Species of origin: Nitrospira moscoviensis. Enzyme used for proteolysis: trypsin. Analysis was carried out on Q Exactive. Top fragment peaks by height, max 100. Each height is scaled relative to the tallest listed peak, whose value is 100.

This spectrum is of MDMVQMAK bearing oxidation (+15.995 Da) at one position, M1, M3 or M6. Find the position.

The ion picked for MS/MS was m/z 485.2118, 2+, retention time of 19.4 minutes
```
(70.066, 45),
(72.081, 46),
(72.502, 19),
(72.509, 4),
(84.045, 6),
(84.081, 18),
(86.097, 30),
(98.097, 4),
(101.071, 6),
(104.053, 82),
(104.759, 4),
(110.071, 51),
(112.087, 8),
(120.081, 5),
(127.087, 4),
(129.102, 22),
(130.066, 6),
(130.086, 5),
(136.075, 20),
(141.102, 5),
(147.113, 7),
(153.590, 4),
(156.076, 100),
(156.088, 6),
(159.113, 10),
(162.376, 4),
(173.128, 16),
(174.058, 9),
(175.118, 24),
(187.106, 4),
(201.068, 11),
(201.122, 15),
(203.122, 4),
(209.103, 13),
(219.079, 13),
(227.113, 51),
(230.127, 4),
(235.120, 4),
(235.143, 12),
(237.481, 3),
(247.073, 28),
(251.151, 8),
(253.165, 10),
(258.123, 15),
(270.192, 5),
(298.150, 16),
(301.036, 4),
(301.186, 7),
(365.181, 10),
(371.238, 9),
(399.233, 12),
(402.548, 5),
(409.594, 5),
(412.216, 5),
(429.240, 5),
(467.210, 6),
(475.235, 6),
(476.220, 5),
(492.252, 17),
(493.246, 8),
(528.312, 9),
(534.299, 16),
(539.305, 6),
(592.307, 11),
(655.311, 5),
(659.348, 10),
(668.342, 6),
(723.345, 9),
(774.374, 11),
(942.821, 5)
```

The modification must be on M6, not on M3, to fit y3 at 365.181, y4 at 493.246 and y5 at 592.307. For b2 at 247.073, y3 at 365.181 and y5 at 592.307, M6 gives a match and placement on M1 gives none. The site is M6: MDMVQM(+15.99)AK.

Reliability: secure
Peak labels: 104.053 imm. M; 72.081 imm. V; 247.073 b2; 129.102 y1-H2O; 84.081 imm. K-NH3; 201.122 y2-NH3; 219.079 a2; 774.374 y7-CH4SO; 592.307 y5; 659.348 y6-CH4SO; 365.181 y3; 723.345 y6; 528.312 y5-CH4SO; 493.246 y4; 301.186 y3-CH4SO; 147.113 y1; 84.045 imm. Q-NH3; 101.071 imm. Q; 476.220 y4-NH3; 130.086 y1-NH3; 429.240 y4-CH4SO